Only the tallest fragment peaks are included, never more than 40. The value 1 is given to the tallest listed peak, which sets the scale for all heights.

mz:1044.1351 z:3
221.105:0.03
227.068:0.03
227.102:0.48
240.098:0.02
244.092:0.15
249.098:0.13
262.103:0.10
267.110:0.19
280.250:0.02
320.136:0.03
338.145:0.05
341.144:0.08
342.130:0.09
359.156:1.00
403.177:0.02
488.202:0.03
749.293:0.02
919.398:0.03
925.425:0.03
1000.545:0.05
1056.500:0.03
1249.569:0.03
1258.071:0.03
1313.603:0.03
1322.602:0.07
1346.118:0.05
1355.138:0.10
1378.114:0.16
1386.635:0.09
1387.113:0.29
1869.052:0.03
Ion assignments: 227.102 = EP internal, 244.092 = y2-H2O, 249.098 = b2-H2O, 262.103 = y2, 267.110 = b2, 320.136 = b3-H2O, 338.145 = b3, 341.144 = y3-H2O, 342.130 = y3-NH3, 359.156 = y3, 488.202 = y4, 1056.500 = b19-NH3^2, 1249.569 = b23-NH3^2, 1258.071 = b23^2, 1313.603 = b24-NH3^2, 1378.114 = b25-NH3^2, 1386.635 = b25^2
Rank 1: EHATTAAQQHLVDQM[Oxidation]QHSVSGNQQEPEN
Conf.: 0.60
Precursor neutral mass: 3129.383 Da

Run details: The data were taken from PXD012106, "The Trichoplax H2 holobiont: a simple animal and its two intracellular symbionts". Source organism: Trichoplax sp. H2. Conditions of this sample: material: whole animals. Digested with trypsin. Instrument and fragmentation method: Q Exactive, HCD.